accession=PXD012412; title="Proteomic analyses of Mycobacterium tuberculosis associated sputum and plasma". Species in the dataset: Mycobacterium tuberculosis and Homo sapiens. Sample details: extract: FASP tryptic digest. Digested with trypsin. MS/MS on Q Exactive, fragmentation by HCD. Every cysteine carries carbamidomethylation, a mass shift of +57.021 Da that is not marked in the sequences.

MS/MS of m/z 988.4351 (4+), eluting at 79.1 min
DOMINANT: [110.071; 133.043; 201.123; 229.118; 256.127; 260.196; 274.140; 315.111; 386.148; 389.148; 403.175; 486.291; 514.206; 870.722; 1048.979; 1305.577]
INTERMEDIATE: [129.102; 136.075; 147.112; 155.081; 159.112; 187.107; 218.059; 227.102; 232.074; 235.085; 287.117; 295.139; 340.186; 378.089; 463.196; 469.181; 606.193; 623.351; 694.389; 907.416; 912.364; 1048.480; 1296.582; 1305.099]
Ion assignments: 147.11 is y1 +K, 260.20 is y2 +L, 486.29 is y4 +PE, 623.35 is y5 +H, 694.39 is y6 +A, 907.42 is y16 2+, 1048.98 is y18 2+ +PW, 1305.58 is y23 2+, 870.72 is y23 3+, 229.12 is b2 +DL, 389.15 is b3 +C, 606.19 is b5 +GC, 129.10 is y1-H2O, 1296.58 is y23-H2O 2+, 201.12 is a2, 155.08 is internal PG, 159.11 is internal SV-CO, 187.11 is internal SV, 218.06 is internal CG, 227.10 is internal PE, 232.07 is internal CA, 256.13 is internal SVS-H2O, 274.14 is internal SVS, 315.11 is internal PGC, 340.19 is internal PEL, 378.09 is internal CGC, 386.15 is internal PGCA, 514.21 is internal PGCAQ, 110.07 is imm(H), 133.04 is imm(C(cam)), 136.08 is imm(Y)
Rank 1: DLCGCYSVSSVLPGCAQPWN[Deamidated]HGETFTCTAAHPELK
Reliability: 75%
Not ruled out: nothing close
Measured neutral mass: 3949.711 Da